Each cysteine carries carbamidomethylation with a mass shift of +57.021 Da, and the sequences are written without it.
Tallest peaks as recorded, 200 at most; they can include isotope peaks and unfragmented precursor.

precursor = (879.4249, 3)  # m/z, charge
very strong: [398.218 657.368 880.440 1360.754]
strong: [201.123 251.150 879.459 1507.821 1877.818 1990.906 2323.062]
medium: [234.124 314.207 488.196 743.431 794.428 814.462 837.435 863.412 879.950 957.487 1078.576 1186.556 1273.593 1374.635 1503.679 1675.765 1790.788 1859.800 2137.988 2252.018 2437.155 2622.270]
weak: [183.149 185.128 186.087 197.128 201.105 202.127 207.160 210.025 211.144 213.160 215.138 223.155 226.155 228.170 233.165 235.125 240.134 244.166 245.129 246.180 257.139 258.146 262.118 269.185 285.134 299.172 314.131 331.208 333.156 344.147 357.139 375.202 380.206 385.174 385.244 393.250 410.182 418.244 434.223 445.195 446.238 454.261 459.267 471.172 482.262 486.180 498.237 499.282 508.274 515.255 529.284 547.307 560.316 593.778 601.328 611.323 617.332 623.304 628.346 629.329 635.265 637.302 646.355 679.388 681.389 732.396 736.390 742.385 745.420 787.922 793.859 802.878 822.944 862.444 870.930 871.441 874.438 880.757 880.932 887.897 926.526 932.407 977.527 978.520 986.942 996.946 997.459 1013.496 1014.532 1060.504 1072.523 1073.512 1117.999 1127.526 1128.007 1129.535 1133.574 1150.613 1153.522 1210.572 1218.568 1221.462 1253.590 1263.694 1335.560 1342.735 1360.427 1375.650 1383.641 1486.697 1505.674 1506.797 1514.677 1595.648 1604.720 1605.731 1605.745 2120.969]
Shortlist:
1. TVIANFLSDATETSGGDYHPTQGVR, probability 99%
Calculated monoisotopic mass: 2635.2514 Da | Protein's organism: Nematostella vectensis | Measured neutral mass: 2635.253 Da | Order not fixed by the main ion series: T1-V2, G23-R25
Labelled peaks:
  331.208 y3+
  459.267 y4+
  560.316 y5+
  657.368 y6+
  794.428 y7+
  957.487 y8+
  1072.523 y9+
  1129.535 y10+
  1186.556 y11+
  593.778 y11++
  1273.593 y12+
  637.302 y12++
  1374.635 y13+
  1503.679 y14+
  1604.720 y15+
  802.878 y15++
  1675.765 y16+
  1790.788 y17+
  1877.818 y18+
  1990.906 y19+
  2137.988 y20+
  2252.018 y21+
  2323.062 y22+
  1218.568 y23++
  201.123 b2+
  314.207 b3+
  385.244 b4+
  499.282 b5+
  646.355 b6+
  1133.574 b11+
  1153.522 b22++
  793.859 y15-H2O++
  1859.800 y18-H2O+
  986.942 y19-H2O++
  2120.969 y20-NH3+
  1117.999 y21-NH3++
  482.262 b5-NH3+
  628.346 b6-H2O+
  629.329 b6-NH3+
  1014.532 b10-H2O+
  185.128 IA internal
  186.087 AN internal
  213.160 VI internal
  234.124 NF-CO internal
  262.118 NF internal
  299.172 IAN internal
  333.156 ANF internal
  375.202 NFL internal
  446.238 IANF internal
  202.127 b2+ isotope
  235.125 NF-CO internal isotope

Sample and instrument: The analysed material came from Nematostella vectensis. Proteolysis was carried out with trypsin. What were the spectra measured on? Q Exactive. Fragment peaks have been charge-reduced to 1+ wherever their charge could be determined.